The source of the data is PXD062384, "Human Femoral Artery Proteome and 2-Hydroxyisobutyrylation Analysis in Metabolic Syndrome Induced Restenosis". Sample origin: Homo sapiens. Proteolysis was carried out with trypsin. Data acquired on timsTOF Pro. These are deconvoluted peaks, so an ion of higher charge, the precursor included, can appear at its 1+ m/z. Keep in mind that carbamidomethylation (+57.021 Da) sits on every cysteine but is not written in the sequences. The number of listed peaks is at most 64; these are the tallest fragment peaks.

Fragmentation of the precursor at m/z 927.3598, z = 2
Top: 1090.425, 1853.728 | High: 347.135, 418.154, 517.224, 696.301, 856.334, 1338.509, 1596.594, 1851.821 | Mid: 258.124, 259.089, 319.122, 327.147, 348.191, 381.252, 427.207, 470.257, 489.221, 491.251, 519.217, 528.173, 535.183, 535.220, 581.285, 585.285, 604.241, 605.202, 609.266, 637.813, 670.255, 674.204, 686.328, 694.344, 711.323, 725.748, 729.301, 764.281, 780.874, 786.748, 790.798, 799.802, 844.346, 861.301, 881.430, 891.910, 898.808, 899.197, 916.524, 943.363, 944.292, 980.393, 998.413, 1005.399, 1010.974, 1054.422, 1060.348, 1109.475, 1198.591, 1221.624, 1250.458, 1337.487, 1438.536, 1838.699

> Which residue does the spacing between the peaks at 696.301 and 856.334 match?
The interval measures 160.033 and matches cysteine (C) with carbamidomethylation, residue mass 160.031.

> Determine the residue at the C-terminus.
K, lysine.

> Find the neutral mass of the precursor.
1852.705 Da, found by subtracting 1.00728 from the m/z and multiplying the difference by 2.

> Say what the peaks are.
348.19 = y3, 609.27 = y5, 696.30 = y6, 856.33 = y7, 943.36 = y8, 1090.43 = y9, 1250.46 = y10, 1337.49 = y11, 1596.59 = y13, 258.12 = b2, 418.15 = b3, 517.22 = b4, 764.28 = b6, 980.39 = b8-H2O

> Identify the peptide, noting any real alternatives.
AWCVSCFSCSTCNSK (99%)